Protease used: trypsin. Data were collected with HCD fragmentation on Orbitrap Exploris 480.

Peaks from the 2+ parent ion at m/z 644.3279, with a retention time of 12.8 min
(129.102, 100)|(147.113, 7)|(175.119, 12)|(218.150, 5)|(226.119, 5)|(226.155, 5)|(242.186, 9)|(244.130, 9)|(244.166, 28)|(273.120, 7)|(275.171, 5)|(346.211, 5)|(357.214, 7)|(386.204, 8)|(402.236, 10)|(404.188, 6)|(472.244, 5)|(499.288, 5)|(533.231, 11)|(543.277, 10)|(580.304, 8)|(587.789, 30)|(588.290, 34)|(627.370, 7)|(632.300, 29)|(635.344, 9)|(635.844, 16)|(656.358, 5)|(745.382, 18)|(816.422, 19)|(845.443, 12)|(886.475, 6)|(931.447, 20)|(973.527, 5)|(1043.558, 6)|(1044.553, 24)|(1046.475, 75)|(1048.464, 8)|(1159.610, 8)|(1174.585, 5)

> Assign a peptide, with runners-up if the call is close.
{"IKDDAIVENDR": "90%"}

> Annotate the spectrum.
175.119 -> y1 | 404.188 -> y3 | 533.231 -> y4 | 632.300 -> y5 | 745.382 -> y6 | 816.422 -> y7 | 931.447 -> y8 | 1046.475 -> y9 | 587.789 -> y10^2+ | 242.186 -> b2 | 357.214 -> b3 | 472.244 -> b4 | 543.277 -> b5 | 656.358 -> b6 | 273.120 -> y2-NH3 | 244.130 -> KD internal | 588.290 -> y10^2+ 13C

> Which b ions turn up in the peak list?
b2, b3, b4, b5 and b6.